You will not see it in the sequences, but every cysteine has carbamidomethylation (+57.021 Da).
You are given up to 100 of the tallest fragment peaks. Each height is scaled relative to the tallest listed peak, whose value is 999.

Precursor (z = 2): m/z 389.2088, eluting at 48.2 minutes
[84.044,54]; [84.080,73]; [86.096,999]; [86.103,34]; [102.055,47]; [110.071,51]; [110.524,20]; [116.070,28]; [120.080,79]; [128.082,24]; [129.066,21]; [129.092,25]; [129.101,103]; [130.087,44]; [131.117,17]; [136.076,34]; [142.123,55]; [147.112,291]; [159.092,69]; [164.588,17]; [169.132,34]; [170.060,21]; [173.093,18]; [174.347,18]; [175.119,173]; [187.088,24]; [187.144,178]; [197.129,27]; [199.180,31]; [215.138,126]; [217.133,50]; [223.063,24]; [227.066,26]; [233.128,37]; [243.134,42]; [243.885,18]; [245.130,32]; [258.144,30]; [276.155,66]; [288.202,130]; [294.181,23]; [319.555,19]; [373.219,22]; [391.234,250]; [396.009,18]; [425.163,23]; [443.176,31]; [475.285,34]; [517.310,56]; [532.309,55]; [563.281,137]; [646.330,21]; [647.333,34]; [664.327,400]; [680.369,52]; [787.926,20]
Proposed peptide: ITGDPFK (confidence 98%)
Elemental formula: C36H56N8O11; Calculated monoisotopic mass: 776.4069 Da; Cleavages seen: 5 of 6; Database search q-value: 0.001; Measured neutral mass: 776.403 Da
Peak identities: 84.080 (Imm-K-NH3), 86.096 (Imm-L/I), 120.080 (Imm-F), 129.101 (y1-H2O), 130.087 (y1-NH3), 147.112 (y1), 187.144 (a2), 197.129 (b2-H2O), 215.138 (b2), 217.133 (internal PF-CO), 245.130 (internal PF), 294.181 (y2), 391.234 (y3), 563.281 (y5), 664.327 (y6)

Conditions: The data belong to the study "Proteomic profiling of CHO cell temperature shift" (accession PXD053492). organism=Cricetulus griseus. Recorded for this sample: strain: CHO-K1 (monoclonal antibody producing); material: cells; medium: SFM-II; treatment: temperature shift to 31 °C. Protease used: trypsin. How were the spectra acquired? On Orbitrap Eclipse, using HCD.